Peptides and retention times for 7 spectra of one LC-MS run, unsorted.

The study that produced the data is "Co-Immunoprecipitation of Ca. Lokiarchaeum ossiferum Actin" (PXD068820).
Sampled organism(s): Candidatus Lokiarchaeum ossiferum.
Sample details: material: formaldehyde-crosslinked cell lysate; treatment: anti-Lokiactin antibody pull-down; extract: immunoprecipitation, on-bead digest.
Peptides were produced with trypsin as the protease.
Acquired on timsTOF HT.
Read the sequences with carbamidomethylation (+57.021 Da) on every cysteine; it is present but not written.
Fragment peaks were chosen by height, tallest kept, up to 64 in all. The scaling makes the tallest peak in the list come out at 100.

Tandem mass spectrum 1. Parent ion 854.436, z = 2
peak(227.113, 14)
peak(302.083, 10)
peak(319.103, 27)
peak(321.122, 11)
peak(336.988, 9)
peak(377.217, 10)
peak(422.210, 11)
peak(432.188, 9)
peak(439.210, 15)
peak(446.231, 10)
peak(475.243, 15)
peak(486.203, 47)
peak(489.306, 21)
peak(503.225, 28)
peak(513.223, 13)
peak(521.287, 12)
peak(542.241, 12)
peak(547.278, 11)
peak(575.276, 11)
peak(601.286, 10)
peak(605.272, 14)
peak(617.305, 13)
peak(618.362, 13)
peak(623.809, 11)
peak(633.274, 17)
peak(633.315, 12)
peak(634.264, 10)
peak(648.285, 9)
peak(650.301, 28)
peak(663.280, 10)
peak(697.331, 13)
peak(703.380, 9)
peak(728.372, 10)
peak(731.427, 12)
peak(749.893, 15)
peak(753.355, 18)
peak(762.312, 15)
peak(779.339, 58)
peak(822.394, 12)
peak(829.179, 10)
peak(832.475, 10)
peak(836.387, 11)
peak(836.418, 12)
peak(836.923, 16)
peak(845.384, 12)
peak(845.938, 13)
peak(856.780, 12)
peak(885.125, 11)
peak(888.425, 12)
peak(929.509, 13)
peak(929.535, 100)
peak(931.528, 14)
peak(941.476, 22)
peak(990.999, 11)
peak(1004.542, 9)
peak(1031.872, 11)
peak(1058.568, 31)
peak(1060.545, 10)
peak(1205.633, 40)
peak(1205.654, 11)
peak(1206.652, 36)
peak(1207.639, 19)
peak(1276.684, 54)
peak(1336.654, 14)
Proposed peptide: GNM[+15.9949]LAFEPTLEIQTK (confidence 99%)
Fragment assignments:
489.31  y4
731.43  y6
832.48  y7
929.54  y8
1058.57  y9
1205.63  y10
1276.68  y11
319.10  b3
432.19  b4
503.23  b5
650.30  b6
779.34  b7
521.29  y9-NH3++
302.08  b3-NH3
486.20  b5-NH3
633.27  b6-NH3
762.31  b7-NH3
845.94  p-NH3++
RT (min): 48.9

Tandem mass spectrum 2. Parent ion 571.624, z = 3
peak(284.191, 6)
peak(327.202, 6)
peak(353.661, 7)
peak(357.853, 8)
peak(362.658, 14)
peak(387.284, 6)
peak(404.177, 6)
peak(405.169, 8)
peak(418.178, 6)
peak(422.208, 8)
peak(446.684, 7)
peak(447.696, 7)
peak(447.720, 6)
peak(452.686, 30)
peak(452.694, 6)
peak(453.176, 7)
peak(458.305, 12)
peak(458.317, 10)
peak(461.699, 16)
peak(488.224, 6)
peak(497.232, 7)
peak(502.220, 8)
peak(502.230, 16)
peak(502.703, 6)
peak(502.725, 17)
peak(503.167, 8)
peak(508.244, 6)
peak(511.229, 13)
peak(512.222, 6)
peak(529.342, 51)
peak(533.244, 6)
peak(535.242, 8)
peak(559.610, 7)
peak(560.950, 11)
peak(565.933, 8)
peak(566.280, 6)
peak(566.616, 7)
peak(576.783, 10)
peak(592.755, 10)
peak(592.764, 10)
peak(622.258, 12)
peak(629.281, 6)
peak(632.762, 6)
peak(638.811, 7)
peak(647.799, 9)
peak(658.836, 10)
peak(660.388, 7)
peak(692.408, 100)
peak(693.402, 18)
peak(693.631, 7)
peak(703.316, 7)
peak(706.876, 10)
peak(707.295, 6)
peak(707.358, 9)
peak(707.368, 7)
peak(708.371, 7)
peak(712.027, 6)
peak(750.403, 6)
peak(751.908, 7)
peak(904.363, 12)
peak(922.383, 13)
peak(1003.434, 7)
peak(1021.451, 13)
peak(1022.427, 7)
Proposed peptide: YHPHGDQSVYAALVR (confidence 99%)
Fragment assignments:
458.31  y4
529.34  y5
692.41  y6
706.88  y13++
535.24  b4
707.30  b6
418.18  b7++
922.38  b8
461.70  b8++
1021.45  b9
511.23  b9++
592.76  b10++
904.36  b8-H2O
452.69  b8-H2O++
453.18  b8-NH3++
1003.43  b9-H2O
502.22  b9-H2O++
502.73  b9-NH3++
622.26  int(PHGDQS)
RT (min): 33.2

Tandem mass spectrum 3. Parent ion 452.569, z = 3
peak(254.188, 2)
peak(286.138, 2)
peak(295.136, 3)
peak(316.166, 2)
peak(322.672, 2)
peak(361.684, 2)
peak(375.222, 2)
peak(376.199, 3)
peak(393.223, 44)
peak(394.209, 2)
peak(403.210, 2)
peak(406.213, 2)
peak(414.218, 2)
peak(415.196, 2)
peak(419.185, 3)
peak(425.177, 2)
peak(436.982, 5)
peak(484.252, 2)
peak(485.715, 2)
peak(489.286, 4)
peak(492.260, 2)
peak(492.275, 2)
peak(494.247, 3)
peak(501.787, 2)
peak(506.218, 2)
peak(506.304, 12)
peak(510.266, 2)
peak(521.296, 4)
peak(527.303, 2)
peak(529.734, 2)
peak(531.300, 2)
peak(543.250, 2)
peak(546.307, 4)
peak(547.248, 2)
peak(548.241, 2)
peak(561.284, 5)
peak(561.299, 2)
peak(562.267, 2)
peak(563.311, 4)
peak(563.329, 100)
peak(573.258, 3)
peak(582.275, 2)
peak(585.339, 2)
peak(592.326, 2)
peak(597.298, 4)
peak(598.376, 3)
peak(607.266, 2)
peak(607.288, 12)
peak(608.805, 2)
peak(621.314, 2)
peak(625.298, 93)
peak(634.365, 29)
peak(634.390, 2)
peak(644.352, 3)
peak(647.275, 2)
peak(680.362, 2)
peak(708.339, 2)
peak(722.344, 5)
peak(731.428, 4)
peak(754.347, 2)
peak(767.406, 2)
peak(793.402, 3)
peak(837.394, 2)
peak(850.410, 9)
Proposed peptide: KFFSDPAGLFAR (confidence 90%)
Fragment assignments:
393.22  y3
506.30  y4
563.33  y5
634.37  y6
731.43  y7
510.27  b4
625.30  b5
722.34  b6
361.68  b6++
793.40  b7
850.41  b8
376.20  y3-NH3
489.29  y4-NH3
546.31  y5-NH3
406.21  b3-NH3
492.26  b4-H2O
607.29  b5-H2O
597.30  a5
RT (min): 48.1

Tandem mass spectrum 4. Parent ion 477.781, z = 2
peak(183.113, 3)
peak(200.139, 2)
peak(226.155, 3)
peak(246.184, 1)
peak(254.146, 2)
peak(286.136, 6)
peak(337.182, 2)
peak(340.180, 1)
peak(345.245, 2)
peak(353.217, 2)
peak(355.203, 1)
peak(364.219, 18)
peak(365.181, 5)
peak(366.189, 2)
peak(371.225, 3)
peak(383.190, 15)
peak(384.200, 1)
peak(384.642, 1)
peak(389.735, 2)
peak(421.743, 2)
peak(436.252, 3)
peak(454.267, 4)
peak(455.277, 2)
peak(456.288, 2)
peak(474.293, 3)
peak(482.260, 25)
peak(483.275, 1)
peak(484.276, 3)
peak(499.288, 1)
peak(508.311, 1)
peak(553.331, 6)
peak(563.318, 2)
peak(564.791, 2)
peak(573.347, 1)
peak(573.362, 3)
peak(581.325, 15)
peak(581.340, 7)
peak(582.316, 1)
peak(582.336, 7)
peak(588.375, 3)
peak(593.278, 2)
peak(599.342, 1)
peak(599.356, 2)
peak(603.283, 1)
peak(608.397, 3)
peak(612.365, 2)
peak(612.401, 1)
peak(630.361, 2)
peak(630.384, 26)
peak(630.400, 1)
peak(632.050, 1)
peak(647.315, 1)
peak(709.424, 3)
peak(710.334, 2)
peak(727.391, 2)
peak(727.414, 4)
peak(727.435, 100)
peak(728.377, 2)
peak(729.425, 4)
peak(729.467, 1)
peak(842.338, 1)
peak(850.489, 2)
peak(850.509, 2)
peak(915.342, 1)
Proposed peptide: NIPGVEVVK (confidence 99%)
Fragment assignments:
246.18  y2
474.29  y4
573.36  y5
630.38  y6
727.44  y7
364.22  y7++
456.29  y4-H2O
612.37  y6-H2O
709.42  y7-H2O
365.18  b4-NH3
200.14  a2
383.19  int(PGVE)
482.26  int(PGVEV)
RT (min): 34.5

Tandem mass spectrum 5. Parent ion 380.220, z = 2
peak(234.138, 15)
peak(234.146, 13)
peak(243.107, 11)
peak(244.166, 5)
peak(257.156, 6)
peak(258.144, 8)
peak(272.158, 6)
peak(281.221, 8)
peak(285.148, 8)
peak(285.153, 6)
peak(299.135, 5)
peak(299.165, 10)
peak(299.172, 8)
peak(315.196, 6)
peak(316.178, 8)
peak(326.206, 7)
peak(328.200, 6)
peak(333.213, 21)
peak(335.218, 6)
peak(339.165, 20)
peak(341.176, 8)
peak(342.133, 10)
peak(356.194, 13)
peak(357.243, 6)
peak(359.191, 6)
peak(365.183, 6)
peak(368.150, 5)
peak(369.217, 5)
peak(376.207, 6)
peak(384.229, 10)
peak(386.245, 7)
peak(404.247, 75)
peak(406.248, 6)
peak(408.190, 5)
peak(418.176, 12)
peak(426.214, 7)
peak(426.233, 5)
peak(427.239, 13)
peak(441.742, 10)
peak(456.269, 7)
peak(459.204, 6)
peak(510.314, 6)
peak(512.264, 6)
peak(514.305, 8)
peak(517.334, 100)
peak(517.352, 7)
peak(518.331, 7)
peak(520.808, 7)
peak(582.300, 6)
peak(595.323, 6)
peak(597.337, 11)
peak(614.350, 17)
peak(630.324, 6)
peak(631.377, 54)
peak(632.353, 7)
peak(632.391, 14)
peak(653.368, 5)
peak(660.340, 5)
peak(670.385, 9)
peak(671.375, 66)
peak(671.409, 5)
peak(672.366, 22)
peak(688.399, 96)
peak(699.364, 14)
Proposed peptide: AGNLAVSK (confidence 99%)
Fragment assignments:
234.15  y2
333.21  y3
404.25  y4
517.33  y5
631.38  y6
688.40  y7
243.11  b3
356.19  b4
386.25  y4-H2O
614.35  y6-NH3
670.39  y7-H2O
671.38  y7-NH3
339.17  b4-NH3
595.32  b7-H2O
328.20  a4
258.14  int(AVS)
299.17  int(NLA)
RT (min): 16.4

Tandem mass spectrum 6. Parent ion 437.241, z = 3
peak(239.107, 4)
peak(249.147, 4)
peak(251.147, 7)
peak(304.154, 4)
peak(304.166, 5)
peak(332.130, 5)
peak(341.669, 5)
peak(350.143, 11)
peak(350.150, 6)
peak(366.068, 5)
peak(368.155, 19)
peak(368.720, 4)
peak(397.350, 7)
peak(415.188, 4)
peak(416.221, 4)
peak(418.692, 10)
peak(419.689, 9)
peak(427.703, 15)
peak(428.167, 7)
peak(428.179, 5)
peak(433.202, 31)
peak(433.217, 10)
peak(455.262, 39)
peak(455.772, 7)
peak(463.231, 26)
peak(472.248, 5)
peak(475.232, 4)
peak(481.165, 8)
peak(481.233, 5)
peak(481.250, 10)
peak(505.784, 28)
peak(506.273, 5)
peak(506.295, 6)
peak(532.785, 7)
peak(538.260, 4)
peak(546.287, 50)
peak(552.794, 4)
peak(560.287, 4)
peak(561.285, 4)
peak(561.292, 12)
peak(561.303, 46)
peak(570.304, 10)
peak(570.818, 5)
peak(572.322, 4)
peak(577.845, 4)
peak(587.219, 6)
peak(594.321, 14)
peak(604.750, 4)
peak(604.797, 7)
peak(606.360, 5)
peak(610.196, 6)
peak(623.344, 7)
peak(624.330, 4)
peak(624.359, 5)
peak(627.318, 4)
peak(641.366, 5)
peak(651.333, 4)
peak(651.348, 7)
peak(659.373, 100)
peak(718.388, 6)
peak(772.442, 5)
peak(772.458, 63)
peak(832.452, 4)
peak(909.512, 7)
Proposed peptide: GIETHLIIEER (confidence 99%)
Fragment assignments:
304.17  y2
433.20  y3
546.29  y4
659.37  y5
772.46  y6
909.51  y7
455.26  y7++
505.78  y8++
570.30  y9++
538.26  b5
651.35  b6
415.19  y3-H2O
641.37  y5-H2O
561.30  y9-H2O++
350.14  int(ETH-H2O)
368.16  int(ETH)
RT (min): 36.7

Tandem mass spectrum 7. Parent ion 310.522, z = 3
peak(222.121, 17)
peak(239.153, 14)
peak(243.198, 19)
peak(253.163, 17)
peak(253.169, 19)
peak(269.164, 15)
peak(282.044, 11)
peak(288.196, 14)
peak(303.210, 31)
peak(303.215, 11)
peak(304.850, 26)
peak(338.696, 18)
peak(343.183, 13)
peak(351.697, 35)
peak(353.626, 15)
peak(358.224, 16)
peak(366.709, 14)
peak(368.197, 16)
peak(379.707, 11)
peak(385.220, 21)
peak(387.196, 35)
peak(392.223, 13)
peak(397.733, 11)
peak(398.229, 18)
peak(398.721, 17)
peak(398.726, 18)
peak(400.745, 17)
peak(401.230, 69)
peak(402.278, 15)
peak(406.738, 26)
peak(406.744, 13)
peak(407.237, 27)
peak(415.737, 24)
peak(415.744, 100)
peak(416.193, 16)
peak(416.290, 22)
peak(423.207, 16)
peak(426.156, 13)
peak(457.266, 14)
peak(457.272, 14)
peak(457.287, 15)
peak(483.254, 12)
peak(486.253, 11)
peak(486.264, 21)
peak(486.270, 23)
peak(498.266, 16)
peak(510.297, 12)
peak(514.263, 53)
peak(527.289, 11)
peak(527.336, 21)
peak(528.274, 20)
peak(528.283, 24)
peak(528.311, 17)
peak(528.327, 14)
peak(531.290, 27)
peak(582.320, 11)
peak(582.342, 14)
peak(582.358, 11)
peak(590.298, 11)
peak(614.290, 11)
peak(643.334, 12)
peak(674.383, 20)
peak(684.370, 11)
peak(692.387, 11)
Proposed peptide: VREEIRK (confidence 98%)
Fragment assignments:
303.22  y2
416.29  y3
674.38  y5
415.74  y6++
385.22  b3
514.26  b4
392.22  b6++
527.34  y4-H2O
528.31  y4-NH3
406.74  y6-H2O++
407.24  y6-NH3++
239.15  b2-NH3
368.20  b3-NH3
486.27  a4
304.85  p-NH3+++
528.27  int(REEI)
RT (min): 10.8